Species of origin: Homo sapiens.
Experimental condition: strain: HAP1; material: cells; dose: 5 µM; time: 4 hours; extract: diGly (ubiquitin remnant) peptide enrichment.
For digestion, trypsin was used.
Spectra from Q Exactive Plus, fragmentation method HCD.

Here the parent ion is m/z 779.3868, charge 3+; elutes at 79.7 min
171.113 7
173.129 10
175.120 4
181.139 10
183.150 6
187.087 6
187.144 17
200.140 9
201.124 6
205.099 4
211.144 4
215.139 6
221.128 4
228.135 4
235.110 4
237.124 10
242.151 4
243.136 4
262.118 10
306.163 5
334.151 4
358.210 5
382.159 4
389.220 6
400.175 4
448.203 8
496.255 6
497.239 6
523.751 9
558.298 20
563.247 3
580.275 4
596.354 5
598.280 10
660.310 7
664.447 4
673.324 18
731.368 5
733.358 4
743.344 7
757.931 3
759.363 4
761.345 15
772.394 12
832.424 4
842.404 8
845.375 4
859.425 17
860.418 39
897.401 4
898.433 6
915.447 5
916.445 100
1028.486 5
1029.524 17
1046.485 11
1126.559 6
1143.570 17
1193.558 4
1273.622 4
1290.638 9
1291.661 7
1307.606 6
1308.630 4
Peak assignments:
171.11  a2
181.14  y1
200.14  internal NI-CO
228.14  internal NI
262.12  internal FN
558.30  y4
580.28  b6-H2O
598.28  b6
673.32  y5
743.34  b7-H2O
761.35  b7
772.39  y6
832.42  a8
842.40  b8-H2O
859.43  y7
860.42  b8
898.43  y8-H2O
916.45  y8
1028.49  b9-H2O
1029.52  y9
1046.49  b9
1126.56  y10-NH3
1143.57  y10
1193.56  b10
1273.62  y11-NH3
1290.64  y11
1307.61  b11
Top hit: TPVDGQYVWFNIGSVDTFER[Label:13C(6)]
Confidence in the match: 98%
Molecular formula: C101[13C]6H152N26O33
Monoisotopic mass: 2335.1216 Da
Intensity explained: 65%
Cleavages seen: 12 of 19
Species: Homo sapiens
Precursor neutral mass: 2335.139 Da
Order not shown by the fragments: T1-Q6, T17-E19